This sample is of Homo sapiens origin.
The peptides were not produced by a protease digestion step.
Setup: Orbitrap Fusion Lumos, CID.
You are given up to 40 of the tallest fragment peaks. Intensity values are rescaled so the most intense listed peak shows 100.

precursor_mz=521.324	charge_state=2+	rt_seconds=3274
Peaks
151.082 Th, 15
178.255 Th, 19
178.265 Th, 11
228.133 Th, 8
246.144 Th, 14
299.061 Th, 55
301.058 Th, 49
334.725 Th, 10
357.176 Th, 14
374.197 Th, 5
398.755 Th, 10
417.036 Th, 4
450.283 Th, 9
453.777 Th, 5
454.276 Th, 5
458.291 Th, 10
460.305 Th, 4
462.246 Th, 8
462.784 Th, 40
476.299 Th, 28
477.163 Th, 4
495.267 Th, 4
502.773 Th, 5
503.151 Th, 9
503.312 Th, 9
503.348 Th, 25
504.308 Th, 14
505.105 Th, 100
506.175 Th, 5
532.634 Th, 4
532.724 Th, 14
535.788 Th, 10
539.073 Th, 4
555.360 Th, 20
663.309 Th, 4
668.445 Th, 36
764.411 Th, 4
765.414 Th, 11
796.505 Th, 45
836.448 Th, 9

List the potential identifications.
RIATLLQQV
Match confidence: fairly confident
Other candidates: none found

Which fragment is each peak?
228.133 (y2-H2O), 246.144 (y2), 334.725 (b6++), 357.176 (y3-NH3), 398.755 (b7++), 453.777 (b8-H2O++), 454.276 (b8-H2O++ iso1), 462.784 (b8++), 555.360 (b5), 668.445 (b6), 796.505 (b7)